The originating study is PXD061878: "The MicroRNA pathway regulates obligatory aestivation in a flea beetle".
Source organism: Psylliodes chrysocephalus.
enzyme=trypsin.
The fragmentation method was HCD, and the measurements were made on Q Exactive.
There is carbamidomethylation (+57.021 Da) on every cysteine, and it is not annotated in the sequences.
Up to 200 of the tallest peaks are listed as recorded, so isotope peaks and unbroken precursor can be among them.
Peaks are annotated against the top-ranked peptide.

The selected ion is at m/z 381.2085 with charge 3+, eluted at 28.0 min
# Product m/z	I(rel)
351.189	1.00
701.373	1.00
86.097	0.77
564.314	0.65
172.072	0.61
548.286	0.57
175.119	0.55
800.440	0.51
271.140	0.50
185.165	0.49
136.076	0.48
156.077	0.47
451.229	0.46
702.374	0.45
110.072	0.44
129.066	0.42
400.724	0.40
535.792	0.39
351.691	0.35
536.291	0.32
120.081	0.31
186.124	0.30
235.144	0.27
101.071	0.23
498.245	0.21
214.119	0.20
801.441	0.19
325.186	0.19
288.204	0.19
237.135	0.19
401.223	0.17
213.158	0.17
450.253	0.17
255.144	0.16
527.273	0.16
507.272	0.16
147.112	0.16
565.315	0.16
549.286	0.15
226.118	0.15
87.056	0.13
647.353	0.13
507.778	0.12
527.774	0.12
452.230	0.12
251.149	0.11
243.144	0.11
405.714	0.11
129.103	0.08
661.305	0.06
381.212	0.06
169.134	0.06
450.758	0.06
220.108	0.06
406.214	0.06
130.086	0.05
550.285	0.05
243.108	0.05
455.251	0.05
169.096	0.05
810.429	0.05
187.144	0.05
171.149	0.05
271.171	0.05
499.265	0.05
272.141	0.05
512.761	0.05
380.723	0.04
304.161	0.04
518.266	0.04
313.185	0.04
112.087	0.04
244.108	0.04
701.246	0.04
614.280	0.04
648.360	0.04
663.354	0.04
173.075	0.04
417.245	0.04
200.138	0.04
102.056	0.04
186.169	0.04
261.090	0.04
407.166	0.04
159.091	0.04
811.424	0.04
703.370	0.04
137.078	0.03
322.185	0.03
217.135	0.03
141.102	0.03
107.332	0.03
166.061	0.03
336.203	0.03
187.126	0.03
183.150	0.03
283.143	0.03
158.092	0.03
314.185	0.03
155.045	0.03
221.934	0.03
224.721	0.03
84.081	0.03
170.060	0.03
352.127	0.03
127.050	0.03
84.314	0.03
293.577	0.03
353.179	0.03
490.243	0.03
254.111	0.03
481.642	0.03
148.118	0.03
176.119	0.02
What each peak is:
- 175.119: y1 +R
- 304.161: y2 +E
- 451.229: y3 +F
- 226.118: y3++
- 564.314: y4 +L
- 701.373: y5 +H
- 351.189: y5++
- 800.440: y6 +V
- 400.724: y6++
- 450.253: y7++ +V
- 535.792: y9++ +GN
- 129.066: b2 +AG
- 243.108: b3 +N
- 158.092: y1-NH3
- 527.273: y9-NH3++
- 101.071: a2
- 172.072: internal GN
- 186.124: internal NV-CO
- 214.119: internal NV
- 237.135: internal VH
- 251.149: internal HL
- 271.140: internal GNV
- 313.185: internal NVV
- 336.203: internal VVH
- 86.097: imm L/I
- 87.056: imm N
- 102.056: imm E
- 110.072: imm H
- 112.087: imm R-NH3
- 120.081: imm F
- 173.075: internal GN M+1
- 187.126: internal NV-CO M+1
- 272.141: internal GNV M+1
- 351.691: y5++ M+1
- 401.223: y6++ M+1
- 450.758: y7++ M+1
- 452.230: y3 M+1
- 527.774: y9-NH3++ M+1
- 536.291: y9++ M+1
- 565.315: y4 M+1
- 702.374: y5 M+1
- 801.441: y6 M+1
Interpretation: AGNVVHLFER - very strong, 99%
PTMs: none; Formula: C51H80N16O14; Error: -0.3 ppm; Explained intensity: 65%; Cleavages seen: 9 of 9; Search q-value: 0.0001; Protein's organism: Psylliodes chrysocephalus; Neutral mass: 1140.604 Da